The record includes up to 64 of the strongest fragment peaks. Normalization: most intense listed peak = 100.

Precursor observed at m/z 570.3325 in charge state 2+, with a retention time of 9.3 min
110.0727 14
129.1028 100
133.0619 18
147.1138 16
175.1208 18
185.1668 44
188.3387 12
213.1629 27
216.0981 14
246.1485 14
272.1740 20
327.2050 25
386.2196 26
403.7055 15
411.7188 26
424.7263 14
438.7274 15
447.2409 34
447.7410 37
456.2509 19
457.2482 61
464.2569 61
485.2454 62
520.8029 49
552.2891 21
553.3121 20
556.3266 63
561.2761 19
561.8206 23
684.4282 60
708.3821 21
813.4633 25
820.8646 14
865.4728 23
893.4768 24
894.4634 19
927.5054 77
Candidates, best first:
#1 VLNEKVANPR (prob. 99%)
Modifications: none; Chemical formula: C49H86N16O15; Theoretical neutral mass: 1138.6459 Da; Matched intensity: 52%; Bonds covered: 9 of 9; From protein: Uncharacterized protein (SAMN02745219_02499, A0A1M6J456); Position in protein: 165-174; Order taken from the database: none
Fragment matches: 175.12 = y1+ | 185.17 = a2+ | 213.16 = b2+ | 272.17 = y2+ | 327.21 = b3+ | 386.22 = y3+ | 456.25 = b4+ | 457.25 = y4+ | 464.26 = y8++ | 520.80 = y9++ | 556.33 = y5+ | 561.82 = precursor-NH3++ | 684.43 = y6+ | 813.46 = y7+ | 927.51 = y8+

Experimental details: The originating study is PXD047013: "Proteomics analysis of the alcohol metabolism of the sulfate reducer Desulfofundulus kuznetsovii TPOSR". Sample: Desulfofundulus sp. TPOSR. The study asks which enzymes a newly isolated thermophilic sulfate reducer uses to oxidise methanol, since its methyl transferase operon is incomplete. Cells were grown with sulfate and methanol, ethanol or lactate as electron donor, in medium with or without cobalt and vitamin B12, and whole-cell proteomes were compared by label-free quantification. Conditions of this sample: strain: TPOSR (DSM 110707); genome: GCF_011393055.1; material: cells; time: mid-exponential phase. The sample was digested using trypsin. Fragmentation by HCD; spectra measured on Orbitrap Exploris 480.